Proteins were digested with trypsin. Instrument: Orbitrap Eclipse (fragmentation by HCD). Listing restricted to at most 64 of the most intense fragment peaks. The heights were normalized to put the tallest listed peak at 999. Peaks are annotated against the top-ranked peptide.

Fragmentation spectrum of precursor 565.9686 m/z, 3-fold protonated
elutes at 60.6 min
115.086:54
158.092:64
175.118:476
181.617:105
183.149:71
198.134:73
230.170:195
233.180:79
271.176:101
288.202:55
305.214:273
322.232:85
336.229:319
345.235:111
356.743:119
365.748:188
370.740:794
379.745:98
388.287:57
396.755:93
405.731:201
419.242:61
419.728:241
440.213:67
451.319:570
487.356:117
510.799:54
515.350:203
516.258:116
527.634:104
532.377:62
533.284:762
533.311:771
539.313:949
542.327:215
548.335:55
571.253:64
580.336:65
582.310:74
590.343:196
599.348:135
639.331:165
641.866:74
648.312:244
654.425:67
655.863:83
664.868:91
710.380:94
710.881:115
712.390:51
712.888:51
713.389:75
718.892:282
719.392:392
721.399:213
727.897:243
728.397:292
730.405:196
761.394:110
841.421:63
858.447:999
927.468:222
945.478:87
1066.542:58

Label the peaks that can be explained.
y1 +R (175.12); y2 +I (288.20); y3 +M (419.24); y4 +N (533.28); y5 +D (648.31); y6 +L (761.39); y7 +P (858.45); b2 +[TMTpro]-PL (515.35); b3++ +R (336.23); b4++ +S[Phospho] (419.73); b7++ +PLD (582.31); b8++ +N (639.33); y1-NH3 (158.09); y2-NH3 (271.18); y4-NH3 (516.26); y7-NH3 (841.42); y8-H3PO4 (927.47); b3-NH3 (654.43); b4-H3PO4++ (370.74); b8-H3PO4++ (590.34); b9-H3PO4++ (655.86); a2 (487.36); precursor-H3PO4+++ (533.31); int PLDN (440.21); int PLDNM (571.25); whole tag (305.21)

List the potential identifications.
- [TMTpro]-PLRS[Phospho]PLDNMIR (99%)

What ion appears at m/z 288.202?
The ion y2 accounts for m/z 288.202: the last 2 residues (IR), charge 1+.

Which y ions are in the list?
y1, y2, y3, y4, y5, y6 and y7.

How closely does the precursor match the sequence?
Error -1.4 ppm vs. calculated m/z 565.9694.